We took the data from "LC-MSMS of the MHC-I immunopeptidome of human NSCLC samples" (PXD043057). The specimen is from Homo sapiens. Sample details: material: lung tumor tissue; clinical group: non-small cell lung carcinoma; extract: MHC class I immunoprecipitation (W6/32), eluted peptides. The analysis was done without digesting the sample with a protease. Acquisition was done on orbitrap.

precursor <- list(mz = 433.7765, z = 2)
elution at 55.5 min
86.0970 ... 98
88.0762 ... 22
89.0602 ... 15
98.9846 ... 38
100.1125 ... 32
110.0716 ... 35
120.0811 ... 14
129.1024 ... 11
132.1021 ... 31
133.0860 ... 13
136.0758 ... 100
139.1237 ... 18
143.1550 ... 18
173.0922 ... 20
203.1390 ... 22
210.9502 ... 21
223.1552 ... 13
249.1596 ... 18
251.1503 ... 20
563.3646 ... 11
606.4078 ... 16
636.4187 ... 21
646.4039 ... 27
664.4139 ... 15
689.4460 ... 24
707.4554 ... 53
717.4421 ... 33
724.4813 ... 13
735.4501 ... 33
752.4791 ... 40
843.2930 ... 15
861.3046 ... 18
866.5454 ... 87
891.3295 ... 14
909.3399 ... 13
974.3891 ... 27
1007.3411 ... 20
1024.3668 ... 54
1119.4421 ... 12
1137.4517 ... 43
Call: HLKALTAL, likely, 70%; KAHILTAL, unlikely, 25%
Different peptides fit this precursor.
Fragment ions under the best match: 132.1021 is y1, 203.1390 is y2, 251.1503 is b2, 563.3646 is b5, 664.4139 is b6, 735.4501 is b7, 646.4039 is b6-H2O, 717.4421 is b7-H2O, 223.1552 is a2, 636.4187 is a6, 707.4554 is a7, 866.5454 is parent, 86.0970 is immonium L/I, 110.0716 is immonium H